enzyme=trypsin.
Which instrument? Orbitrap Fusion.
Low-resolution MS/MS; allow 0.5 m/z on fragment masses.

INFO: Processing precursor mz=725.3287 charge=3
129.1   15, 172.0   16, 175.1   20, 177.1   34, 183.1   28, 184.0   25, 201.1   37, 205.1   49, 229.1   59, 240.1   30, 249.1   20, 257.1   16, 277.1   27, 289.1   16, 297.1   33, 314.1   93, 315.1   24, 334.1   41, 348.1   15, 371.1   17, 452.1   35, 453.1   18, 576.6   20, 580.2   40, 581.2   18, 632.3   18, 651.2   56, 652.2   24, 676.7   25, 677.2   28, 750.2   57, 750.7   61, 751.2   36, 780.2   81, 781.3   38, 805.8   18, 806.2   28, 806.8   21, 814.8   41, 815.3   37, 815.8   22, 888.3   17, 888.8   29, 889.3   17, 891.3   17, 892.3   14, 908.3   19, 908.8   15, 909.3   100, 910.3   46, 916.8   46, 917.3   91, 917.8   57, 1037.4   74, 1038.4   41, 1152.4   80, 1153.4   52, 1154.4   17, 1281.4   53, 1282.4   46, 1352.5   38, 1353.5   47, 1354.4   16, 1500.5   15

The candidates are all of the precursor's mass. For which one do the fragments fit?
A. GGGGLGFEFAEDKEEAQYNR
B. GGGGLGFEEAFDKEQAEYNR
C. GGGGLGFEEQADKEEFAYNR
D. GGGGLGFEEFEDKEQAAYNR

Best fit: A
Count the b and y ions that match: 19 for A, 16 for B, 9 for C and 9 for D.

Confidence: 0.99
Annotation: y(7) at 909.3, y(15)^2+ at 917.3, y(6) at 780.2, y(9) at 1152.4, y(8) at 1037.4, y(12)^2+ at 750.7, b(4) at 229.1, y(5) at 651.2, y(10) at 1281.4, y(9) 13C at 1153.4, y(7) 13C at 910.3, y(10) 13C at 1282.4, y(13)^2+ at 814.8, y(8) 13C at 1038.4, y(4) at 580.2, y(11) at 1352.5, y(6) 13C at 781.3, y(3) at 452.1, y(14)^2+ at 888.8, y(11)^2+ at 677.2, y(5) 13C at 652.2, y(1) at 175.1, y(15)-NH3^2+ or y(15)-H2O^2+ at 908.3, y(10)-H2O^2+ at 632.3, y(13)-H2O^2+ at 805.8, y(4) 13C at 581.2, y(7)-H2O at 891.3, a(6) at 371.1, b(3) at 172.0, y(2) at 289.1